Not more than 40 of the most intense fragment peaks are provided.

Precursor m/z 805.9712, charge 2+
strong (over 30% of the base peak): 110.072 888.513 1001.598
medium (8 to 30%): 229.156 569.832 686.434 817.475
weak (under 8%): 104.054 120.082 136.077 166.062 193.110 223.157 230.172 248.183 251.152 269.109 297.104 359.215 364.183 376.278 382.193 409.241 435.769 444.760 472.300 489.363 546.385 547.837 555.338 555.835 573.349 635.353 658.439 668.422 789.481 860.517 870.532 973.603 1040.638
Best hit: (+229.16)-ELTLMALHMIPL
P(correct): 90%
Elemental formula: C71[13C]4H128N15[15N]O18S2 | Precursor error: +8.7 ppm | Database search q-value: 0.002 | Observed mass: 1609.928 Da
Ion assignments: 104.054 (M immonium), 110.072 (H immonium), 223.157 (LH-CO internal), 229.156 (y2), 230.172 (cleaved tag), 251.152 (LH internal), 269.109 (HM internal), 359.215 (b1), 382.193 (LHM internal), 472.300 (b2), 555.338 (b3-H2O), 569.832 (b8^2), 573.349 (b3), 635.353 (b9^2), 658.439 (a4), 668.422 (b4-H2O), 686.434 (b4), 789.481 (a5), 817.475 (b5), 860.517 (a6), 888.513 (b6), 973.603 (a7), 1001.598 (b7)

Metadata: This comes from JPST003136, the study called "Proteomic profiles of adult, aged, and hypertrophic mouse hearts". The sample is from Mus musculus. Proteins were digested with trypsin. MS/MS on Q Exactive, fragmentation by HCD.